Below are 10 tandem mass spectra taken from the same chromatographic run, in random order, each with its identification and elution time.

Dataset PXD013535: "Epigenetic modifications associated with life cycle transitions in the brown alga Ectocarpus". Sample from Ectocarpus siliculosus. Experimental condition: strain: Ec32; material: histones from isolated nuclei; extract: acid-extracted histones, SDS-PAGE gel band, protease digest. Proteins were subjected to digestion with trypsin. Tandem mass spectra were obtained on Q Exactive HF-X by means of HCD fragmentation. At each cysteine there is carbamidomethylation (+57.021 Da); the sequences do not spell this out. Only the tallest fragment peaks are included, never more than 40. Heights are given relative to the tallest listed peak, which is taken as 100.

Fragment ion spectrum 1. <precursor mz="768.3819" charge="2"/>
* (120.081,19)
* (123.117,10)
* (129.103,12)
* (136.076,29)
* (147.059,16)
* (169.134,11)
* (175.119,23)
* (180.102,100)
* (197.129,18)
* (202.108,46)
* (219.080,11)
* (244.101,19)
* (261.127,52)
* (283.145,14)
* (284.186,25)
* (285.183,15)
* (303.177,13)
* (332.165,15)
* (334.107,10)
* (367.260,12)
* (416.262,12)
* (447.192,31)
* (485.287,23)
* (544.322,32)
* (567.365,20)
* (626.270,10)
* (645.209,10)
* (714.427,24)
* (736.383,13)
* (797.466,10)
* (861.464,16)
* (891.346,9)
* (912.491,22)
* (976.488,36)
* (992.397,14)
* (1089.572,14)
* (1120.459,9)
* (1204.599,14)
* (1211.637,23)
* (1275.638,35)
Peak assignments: 175.12 is y1 +R, 303.18 is y2 +Q, 416.26 is y3 +L, 544.32 is y5 +GA, 714.43 is y7 +GL, 861.46 is y8 +M(ox), 976.49 is y9 +D, 1089.57 is y10 +I, 1204.60 is y11 +D, 1275.64 is y12 +A, 261.13 is b2 +LM(ox), 332.17 is b3 +A, 447.19 is b4 +D, 797.47 is y8-CH4SO, 912.49 is y9-CH4SO, 1211.64 is y12-CH4SO, 197.13 is b2-CH4SO, 736.38 is precursor-CH4SO 2+, 334.11 is internal-M(ox)AD
Best match: LM(ox)ADIDM(ox)GLGALQR, confident
Elution time: 62.7 minutes

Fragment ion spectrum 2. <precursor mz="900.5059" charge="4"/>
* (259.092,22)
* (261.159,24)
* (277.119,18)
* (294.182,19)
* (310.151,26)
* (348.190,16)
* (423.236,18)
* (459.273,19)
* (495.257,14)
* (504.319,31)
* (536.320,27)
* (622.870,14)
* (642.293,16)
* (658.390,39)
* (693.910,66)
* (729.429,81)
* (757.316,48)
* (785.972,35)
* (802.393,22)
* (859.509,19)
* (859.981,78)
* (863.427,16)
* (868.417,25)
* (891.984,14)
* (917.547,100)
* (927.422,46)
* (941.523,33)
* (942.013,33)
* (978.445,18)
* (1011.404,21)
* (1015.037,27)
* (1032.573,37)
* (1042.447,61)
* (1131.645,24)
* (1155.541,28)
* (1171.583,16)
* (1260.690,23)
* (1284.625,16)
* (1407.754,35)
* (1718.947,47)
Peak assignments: 294.18 is y2 +FK, 504.32 is y4 +PL, 917.55 is y8, 459.27 is y8 2+, 1032.57 is y9 +D, 1131.65 is y10 +V, 1260.69 is y11 +E, 1407.75 is y12 +F, 1718.95 is y15 +PTL, 859.98 is y15 2+, 1015.04 is y17 2+ +FY, 310.15 is b3 +THA, 423.24 is b4 +L, 536.32 is b5 +L, 622.87 is b11 2+, 658.39 is b12 2+ +A, 693.91 is b13 2+ +A, 729.43 is b14 2+ +A, 785.97 is b15 2+ +I, 859.51 is b16 2+ +F, 261.16 is internal-IF, 277.12 is internal-FE, 495.26 is internal-AIFY
Best match: THALLKPIQIEAAAIFYPTLFEVDPSTKPLFK, confident
Elution time: 93.0 minutes

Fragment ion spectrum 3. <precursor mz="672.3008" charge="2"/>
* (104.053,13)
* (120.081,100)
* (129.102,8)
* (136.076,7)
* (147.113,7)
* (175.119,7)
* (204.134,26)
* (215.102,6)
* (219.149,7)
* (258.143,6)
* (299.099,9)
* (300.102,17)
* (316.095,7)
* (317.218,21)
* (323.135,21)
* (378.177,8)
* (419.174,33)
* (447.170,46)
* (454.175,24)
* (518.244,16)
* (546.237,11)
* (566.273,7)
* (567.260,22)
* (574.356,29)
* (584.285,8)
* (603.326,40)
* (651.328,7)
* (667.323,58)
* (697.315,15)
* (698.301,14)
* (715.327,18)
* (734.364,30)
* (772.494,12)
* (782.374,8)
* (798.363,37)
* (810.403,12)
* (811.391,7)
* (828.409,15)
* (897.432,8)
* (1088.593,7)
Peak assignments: 175.12 is y1 +R, 667.32 is y5, 798.36 is y6 +M, 897.43 is y7 +V, 300.10 is b3 +(pyro)-QGM, 447.17 is b4 +F, 546.24 is b5 +V, 603.33 is y5-CH4SO, 734.36 is y6-CH4SO, 419.17 is a4, 518.24 is a5, 104.05 is immonium M, 120.08 is immonium F
Best match: (pyro)-QGMFVMPFM(ox)TR, fairly confident
Further peaks fit a co-eluting peptide: QPGGMLMLVDNSVVGSIIGK/3 at m/z 672.36, with 147.11 is y1, 204.13 is y2, 317.22 is y3, 574.36 is y6, 584.29 is b6, 715.33 is b7, 772.49 is y8, 828.41 is b8, 1088.59 is y11
Elution time: 98.5 minutes

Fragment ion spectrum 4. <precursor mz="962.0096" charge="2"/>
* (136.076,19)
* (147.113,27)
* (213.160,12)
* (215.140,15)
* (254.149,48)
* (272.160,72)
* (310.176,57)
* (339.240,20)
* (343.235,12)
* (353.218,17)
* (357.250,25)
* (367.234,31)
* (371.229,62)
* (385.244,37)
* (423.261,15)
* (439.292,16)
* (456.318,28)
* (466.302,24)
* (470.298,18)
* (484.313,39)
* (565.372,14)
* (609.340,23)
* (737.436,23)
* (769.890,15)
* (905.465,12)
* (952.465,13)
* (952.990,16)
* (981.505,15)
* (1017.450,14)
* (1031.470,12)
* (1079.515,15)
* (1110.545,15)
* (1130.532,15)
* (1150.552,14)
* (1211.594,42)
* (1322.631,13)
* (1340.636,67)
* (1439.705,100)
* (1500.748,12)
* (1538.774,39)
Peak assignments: 147.11 is y1 +K, 310.18 is y2 +Y, 423.26 is y3 +I, 609.34 is y4 +W, 737.44 is y5 +K, 981.51 is y7 +ED, 1110.55 is y8 +E, 1211.59 is y9 +T, 1340.64 is y10 +E, 1439.71 is y11 +V, 1538.77 is y12 +V, 769.89 is y12 2+, 905.47 is y15 2+ +GTL, 272.16 is b3 +IGT, 385.24 is b4 +L, 484.31 is b5 +V, 1500.75 is b13, 1322.63 is y10-H2O, 254.15 is b3-H2O, 367.23 is b4-H2O, 466.30 is b5-H2O, 565.37 is b6-H2O, 357.25 is a4, 456.32 is a5, 213.16 is internal-LV, 215.14 is internal-TL, 371.23 is internal-GTLV, 136.08 is immonium Y
Best match: IGTLVVETEEDKWIYK, confident
Elution time: 65.7 minutes

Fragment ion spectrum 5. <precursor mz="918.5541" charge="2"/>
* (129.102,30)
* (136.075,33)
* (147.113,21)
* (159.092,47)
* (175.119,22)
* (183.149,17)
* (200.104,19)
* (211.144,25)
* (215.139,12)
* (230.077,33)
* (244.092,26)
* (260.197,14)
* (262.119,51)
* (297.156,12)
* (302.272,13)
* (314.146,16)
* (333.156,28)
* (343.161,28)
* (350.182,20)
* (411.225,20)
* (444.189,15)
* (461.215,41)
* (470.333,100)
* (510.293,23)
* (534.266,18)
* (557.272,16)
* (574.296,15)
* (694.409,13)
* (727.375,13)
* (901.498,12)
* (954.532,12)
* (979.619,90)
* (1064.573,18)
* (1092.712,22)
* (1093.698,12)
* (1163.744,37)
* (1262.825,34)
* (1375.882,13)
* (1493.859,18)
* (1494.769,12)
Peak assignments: 147.11 is y1 +K, 260.20 is y2 +I, 470.33 is y4 +PI, 979.62 is y9, 1092.71 is y10 +L, 1163.74 is y11 +A, 1262.83 is y12 +V, 1375.88 is y13 +I, 262.12 is b2 +FN, 333.16 is b3 +A, 461.22 is b4 +Q, 574.30 is b5 +I, 954.53 is b9, 129.10 is y1-H2O, 444.19 is b4-NH3, 557.27 is b5-NH3, 727.38 is b7-NH3, 183.15 is internal-LP-CO, 200.10 is internal-AQ, 211.14 is internal-LP, 314.15 is internal-NAQ, 411.23 is internal-PALE, 510.29 is internal-PALEV
Best match: FNAQIVALPALEVPIIK, confident
Elution time: 97.3 minutes

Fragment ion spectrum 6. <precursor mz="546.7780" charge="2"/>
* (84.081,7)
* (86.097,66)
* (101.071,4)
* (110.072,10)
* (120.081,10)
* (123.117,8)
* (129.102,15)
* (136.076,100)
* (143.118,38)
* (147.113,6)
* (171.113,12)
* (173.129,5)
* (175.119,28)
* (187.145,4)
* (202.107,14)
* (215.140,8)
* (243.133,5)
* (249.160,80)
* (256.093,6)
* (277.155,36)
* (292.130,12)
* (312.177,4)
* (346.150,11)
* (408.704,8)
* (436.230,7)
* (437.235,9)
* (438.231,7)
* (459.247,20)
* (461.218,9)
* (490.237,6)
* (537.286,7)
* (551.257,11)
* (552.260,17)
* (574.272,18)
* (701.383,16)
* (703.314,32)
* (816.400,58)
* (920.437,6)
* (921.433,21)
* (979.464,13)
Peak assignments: 175.12 is y1 +R, 312.18 is y2 +H, 459.25 is y3 +F, 574.27 is y4 +D, 703.31 is y5 +E, 816.40 is y6 +L, 408.70 is y6 2+, 979.46 is y7 +Y, 490.24 is y7 2+, 277.16 is b2 +LY, 249.16 is a2, 215.14 is internal-LE-CO, 243.13 is internal-LE, 86.10 is immonium L/I, 110.07 is immonium H, 120.08 is immonium F, 136.08 is immonium Y
Best match: LYLEDFHR, confident
Elution time: 47.1 minutes

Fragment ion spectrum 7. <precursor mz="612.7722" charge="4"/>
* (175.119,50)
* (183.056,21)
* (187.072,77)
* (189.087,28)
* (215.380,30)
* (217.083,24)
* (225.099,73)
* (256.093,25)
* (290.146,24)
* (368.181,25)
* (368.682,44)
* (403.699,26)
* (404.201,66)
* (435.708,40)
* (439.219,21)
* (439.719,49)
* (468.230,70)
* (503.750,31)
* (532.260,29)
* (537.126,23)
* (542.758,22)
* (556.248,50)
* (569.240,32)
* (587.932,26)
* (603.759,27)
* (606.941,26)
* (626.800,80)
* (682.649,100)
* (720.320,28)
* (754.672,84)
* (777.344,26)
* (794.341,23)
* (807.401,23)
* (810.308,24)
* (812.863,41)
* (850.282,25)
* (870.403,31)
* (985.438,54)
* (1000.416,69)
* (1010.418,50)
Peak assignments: 175.12 is y1 +R, 290.15 is y2 +D, 556.25 is y4 +HE, 870.40 is y7 +GEK, 435.71 is y7 2+, 985.44 is y8 +D, 542.76 is y9 2+ +V, 626.80 is y11 2+ +PA, 777.34 is y14 2+ +DGE, 812.86 is y15 2+ +A, 587.93 is y16 3+ +H, 606.94 is y17 3+ +G, 682.65 is y20 3+ +GGL, 754.67 is y22 3+ +SE, 187.07 is b2 +GE, 1010.42 is b11, 720.32 is b22 3+, 256.09 is b3-H2O, 189.09 is internal-ES-CO, 217.08 is internal-ES
Best match: GESEGGLGHADGEPAVDGEKHEDR, confident
Elution time: 25.6 minutes

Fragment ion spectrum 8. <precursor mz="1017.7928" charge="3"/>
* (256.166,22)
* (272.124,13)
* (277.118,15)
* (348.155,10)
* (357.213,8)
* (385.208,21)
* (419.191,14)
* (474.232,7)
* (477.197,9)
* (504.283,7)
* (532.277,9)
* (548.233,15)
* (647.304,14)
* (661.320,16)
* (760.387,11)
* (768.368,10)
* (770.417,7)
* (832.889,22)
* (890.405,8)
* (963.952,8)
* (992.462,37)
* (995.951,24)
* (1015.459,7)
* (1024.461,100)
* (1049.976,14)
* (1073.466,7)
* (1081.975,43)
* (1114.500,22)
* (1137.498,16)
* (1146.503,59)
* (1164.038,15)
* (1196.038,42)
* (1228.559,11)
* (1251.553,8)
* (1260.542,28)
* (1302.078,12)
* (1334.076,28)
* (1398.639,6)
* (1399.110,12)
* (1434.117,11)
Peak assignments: 474.23 is y4, 770.42 is y7 +PAK, 768.37 is y13 2+, 832.89 is y14 2+ +E, 890.41 is y15 2+ +D, 995.95 is y17 2+ +PN, 1024.46 is y18 2+ +G, 1081.98 is y19 2+ +D, 1146.50 is y20 2+ +E, 1196.04 is y21 2+ +V, 1260.54 is y22 2+ +E, 1334.08 is y23 2+ +F, 1434.12 is y25 2+ +AE, 256.17 is b3 +IAA, 385.21 is b4 +E, 532.28 is b5 +F, 661.32 is b6 +E, 760.39 is b7 +V, 963.95 is y17-CH4SO 2+, 992.46 is y18-CH4SO 2+, 1015.46 is y18-H2O 2+, 1049.98 is y19-CH4SO 2+, 1073.47 is y19-NH3 2+, 1114.50 is y20-CH4SO 2+, 1137.50 is y20-H2O 2+, 1164.04 is y21-CH4SO 2+, 1228.56 is y22-CH4SO 2+, 1251.55 is y22-H2O 2+, 357.21 is a4, 504.28 is a5, 272.12 is internal-AAE, 277.12 is internal-EF, 348.16 is internal-AEF, 419.19 is internal-AAEF, 477.20 is internal-AEFE
Best match: IAAEFEVEDGPNDEGEM(ox)FERPAKPSDR, confident
Elution time: 52.2 minutes

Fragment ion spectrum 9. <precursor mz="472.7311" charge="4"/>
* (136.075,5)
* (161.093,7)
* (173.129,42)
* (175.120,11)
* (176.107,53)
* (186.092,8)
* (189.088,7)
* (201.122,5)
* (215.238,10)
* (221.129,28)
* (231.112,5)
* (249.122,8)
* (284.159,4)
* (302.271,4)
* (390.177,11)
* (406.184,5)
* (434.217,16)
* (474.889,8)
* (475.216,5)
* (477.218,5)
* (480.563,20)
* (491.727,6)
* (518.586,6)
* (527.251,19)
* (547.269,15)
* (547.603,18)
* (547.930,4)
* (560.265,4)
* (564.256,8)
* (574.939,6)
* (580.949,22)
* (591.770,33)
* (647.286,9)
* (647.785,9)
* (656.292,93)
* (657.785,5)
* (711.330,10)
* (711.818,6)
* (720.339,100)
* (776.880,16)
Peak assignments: 175.12 is y1 +R, 406.18 is y3 +AC, 477.22 is y4 +A, 564.26 is y5 +S, 711.33 is y6 +F, 434.22 is y7 2+ +R, 491.73 is y8 2+ +D, 527.25 is y9 2+ +A, 591.77 is y10 2+ +E, 656.29 is y11 2+ +E, 720.34 is y12 2+ +K, 480.56 is y12 3+, 776.88 is y13 2+ +I, 547.27 is y14 3+ +S, 580.95 is y15 3+ +T, 249.12 is b2 +FT, 518.59 is b14 3+, 647.29 is y11-H2O 2+, 647.79 is y11-NH3 2+, 711.82 is y12-NH3 2+, 231.11 is b2-H2O, 221.13 is a2, 161.09 is internal-TS-CO, 173.13 is internal-SI-CO, 189.09 is internal-TS, 201.12 is internal-SI, 547.60 is y14 3+ iso1
Best match: FTSIKEEADRFSAACR, confident
Elution time: 45.0 minutes

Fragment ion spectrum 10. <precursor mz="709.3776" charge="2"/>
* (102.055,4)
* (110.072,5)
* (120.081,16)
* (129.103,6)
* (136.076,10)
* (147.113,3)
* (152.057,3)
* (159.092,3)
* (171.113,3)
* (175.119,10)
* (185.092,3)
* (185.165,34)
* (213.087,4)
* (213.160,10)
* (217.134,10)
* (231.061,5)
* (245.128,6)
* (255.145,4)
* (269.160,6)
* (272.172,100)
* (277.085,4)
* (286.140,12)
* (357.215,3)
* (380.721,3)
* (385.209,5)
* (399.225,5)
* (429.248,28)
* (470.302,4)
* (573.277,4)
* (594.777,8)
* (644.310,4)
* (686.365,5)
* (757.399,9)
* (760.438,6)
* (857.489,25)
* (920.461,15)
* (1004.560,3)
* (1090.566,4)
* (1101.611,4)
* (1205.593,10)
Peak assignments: 175.12 is y1 +R, 272.17 is y2 +P, 573.28 is y4 +WD, 686.37 is y5 +L, 757.40 is y6 +A, 920.46 is y7 +Y, 1090.57 is y9 +GL, 1205.59 is y10 +D, 213.16 is b2 +LV, 385.21 is b4 +DG, 255.15 is y2-NH3, 185.17 is a2, 357.22 is a4, 171.11 is internal-GL, 185.09 is internal-DP-CO, 213.09 is internal-DP, 286.14 is internal-DGL, 136.08 is immonium Y, 159.09 is immonium W
Best match: LVDGLYALWDPR, confident
Elution time: 86.6 minutes